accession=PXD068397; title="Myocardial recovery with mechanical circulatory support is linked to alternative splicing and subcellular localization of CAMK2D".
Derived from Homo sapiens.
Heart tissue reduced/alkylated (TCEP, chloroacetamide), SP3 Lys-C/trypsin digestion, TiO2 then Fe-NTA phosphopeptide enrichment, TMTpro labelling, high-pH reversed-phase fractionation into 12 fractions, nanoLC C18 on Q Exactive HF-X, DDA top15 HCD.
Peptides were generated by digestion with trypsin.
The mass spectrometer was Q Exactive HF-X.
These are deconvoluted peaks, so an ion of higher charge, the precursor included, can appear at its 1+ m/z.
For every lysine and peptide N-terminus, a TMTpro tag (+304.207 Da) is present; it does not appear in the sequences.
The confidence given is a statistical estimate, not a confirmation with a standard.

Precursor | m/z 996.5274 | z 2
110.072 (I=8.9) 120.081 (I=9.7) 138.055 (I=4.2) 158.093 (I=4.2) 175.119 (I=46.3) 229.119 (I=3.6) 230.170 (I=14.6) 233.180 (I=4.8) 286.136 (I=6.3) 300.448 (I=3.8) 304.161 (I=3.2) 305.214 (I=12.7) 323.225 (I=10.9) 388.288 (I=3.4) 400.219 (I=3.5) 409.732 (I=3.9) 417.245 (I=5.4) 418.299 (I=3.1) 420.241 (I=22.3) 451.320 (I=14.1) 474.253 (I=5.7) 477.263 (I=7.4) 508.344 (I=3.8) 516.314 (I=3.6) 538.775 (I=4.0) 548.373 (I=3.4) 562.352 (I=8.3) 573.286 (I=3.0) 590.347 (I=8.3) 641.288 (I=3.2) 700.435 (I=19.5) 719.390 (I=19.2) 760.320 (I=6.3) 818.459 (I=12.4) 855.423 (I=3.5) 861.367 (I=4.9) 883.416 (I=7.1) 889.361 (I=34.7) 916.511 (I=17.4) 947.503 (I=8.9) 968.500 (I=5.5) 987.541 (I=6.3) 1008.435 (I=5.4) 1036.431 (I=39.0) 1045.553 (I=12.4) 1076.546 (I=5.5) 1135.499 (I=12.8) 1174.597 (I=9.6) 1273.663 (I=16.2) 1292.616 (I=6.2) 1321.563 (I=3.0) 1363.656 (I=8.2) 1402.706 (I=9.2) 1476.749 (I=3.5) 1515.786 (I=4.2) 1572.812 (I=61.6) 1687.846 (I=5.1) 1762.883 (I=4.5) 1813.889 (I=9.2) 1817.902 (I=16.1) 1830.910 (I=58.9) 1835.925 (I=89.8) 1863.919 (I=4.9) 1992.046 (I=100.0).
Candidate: DGLEVEESEALVLER
P(correct): 0.99
Other possibilities: none
Mods: only the fixed ones
Elemental formula: C79[13C]7H143N19[15N]2O32
Error: +0.9 ppm
Bonds covered: 13 of 14
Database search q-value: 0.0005
From protein: Obscurin-like protein 1 (OBSL1, O75147)
Residues whose order the peaks leave open: S8-E9
Assigned peaks: y1 175.12, y2 304.16, y3 417.25, y4 516.31, y6 700.44, y8 916.51, y9 1045.55, y10 1174.60, y11 1273.66, y12 1402.71, y13 1515.79, y14 1572.81, b1 420.24, b2 477.26, b3 590.35, b4 719.39, b5 818.46, b6 947.50, b7 1076.55, b9 1292.62, b10 1363.66, b11 1476.75, y1-NH3 158.09, y3-NH3 400.22, a3 562.35, parent 1992.05, tag ion 305.21